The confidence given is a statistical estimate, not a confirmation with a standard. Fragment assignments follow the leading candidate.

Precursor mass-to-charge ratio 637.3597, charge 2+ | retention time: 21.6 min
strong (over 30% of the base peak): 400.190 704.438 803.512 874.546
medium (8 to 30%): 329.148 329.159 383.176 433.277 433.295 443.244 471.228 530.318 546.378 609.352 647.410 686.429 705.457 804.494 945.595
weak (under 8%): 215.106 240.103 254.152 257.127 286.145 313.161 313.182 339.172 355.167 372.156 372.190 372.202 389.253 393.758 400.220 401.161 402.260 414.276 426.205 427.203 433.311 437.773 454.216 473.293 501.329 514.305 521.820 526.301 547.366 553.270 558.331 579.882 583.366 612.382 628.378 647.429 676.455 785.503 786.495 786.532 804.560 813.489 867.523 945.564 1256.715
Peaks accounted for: {"433.28": "y3 +K[+57.0215]TK", "546.38": "y4 +I", "647.41": "y5 +T", "704.44": "y6 +G", "803.51": "y7 +V", "402.26": "y7++", "874.55": "y8 +A", "437.77": "y8++", "945.56": "y9 +A", "473.29": "y9++", "530.32": "y10++ +N", "215.11": "b2 +DV", "329.15": "b3 +N", "400.19": "b4 +A", "471.23": "b5 +A", "686.43": "y6-H2O", "785.50": "y7-H2O", "786.50": "y7-NH3", "553.27": "b6-NH3", "372.19": "a4", "257.13": "int. NAA"}
Sequence: DVNAAVGTIK[+57.0215]TK [likely] or DVNAAVGTIKTK[+57.0215] [unlikely]
These differ only in where the modification sits.
Precursor neutral mass: 1272.705 Da

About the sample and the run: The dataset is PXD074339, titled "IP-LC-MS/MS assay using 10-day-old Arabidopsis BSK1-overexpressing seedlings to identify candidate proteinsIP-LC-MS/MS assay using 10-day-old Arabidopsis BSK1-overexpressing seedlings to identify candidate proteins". The biological material was derived from Arabidopsis thaliana. Sample details: material: seedlings; time: 10 days; extract: anti-GFP immunoprecipitation. Digestion: trypsin. Acquisition details: instrument timsTOF Pro, fragmentation CID.